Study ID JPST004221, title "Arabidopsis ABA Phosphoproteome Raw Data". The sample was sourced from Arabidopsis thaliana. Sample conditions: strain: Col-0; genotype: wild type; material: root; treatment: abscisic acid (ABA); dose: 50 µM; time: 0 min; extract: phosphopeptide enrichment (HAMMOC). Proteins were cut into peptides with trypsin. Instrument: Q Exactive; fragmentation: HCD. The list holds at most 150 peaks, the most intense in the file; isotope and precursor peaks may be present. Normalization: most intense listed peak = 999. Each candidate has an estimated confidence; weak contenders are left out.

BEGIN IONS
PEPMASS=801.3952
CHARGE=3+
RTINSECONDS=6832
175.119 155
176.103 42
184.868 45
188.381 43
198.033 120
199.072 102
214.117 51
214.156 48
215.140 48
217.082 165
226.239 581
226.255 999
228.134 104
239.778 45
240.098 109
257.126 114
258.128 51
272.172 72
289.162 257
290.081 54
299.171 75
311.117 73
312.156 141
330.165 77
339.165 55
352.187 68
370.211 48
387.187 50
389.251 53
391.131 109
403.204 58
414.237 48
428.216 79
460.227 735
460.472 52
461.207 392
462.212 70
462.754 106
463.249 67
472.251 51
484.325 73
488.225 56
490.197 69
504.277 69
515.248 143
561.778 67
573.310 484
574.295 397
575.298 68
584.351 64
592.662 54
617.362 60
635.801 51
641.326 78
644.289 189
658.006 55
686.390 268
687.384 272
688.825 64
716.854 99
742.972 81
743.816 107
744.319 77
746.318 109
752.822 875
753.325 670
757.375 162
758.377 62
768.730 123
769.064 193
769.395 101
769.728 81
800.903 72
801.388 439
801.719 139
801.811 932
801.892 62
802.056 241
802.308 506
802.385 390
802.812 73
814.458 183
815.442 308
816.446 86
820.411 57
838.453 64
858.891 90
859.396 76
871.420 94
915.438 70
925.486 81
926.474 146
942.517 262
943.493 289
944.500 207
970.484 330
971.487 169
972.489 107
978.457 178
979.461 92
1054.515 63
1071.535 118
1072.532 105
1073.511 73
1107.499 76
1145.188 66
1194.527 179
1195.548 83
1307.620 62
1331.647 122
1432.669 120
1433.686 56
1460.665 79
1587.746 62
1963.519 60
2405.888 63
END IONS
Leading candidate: DTLGQEINVTC[Carbamidomethyl]EVQQ[Deamidated]LLGNNR
Est. probability: 0.70
Other possibilities: DTLGQEINVTC[Carbamidomethyl]EVQ[Deamidated]QLLGNNR (0.20); DTLGQEINVTC[Carbamidomethyl]EVQQLLGN[Deamidated]NR (0.05)
Protein match: ATP synthase subunit beta, chloroplastic (atpB, P19366); Species: Arabidopsis thaliana
Labelled peaks (first sequence): y4 = 460.227; y5 = 573.310; precursor 3+ = 801.388; precursor 3+ M+3 = 802.385; b9 = 970.484; y7 = 815.442; y8 = 943.493; y6 = 686.390; y2 = 289.162; precursor 3+ M+2 = 802.056; y8 M+1 = 944.500; b6 = 644.289; b9 M+1 = 971.487; b2 = 217.082; b7 = 757.375; y1 = 175.119; y8-NH3 = 926.474; b5 = 515.248; b3-H2O = 312.156; precursor 3+ M+1 = 801.719; y11 = 1331.647; y12 = 1432.669; b10 = 1071.535; TC[Carbamidomethyl]E internal = 391.131; b9 M+2 = 972.489; b10 M+1 = 1072.532; b2-H2O = 199.072; y12 2+ = 716.854; b8 = 871.420; y7 M+1 = 816.446; LGQE internal = 428.216; b3 = 330.165; LGQ internal = 299.171; VTC[Carbamidomethyl]E internal = 490.197; b10-NH3 = 1054.515; b14 = 1587.746; b7 M+1 = 758.377; y3 = 403.204; y8 2+ = 472.251; b4 = 387.187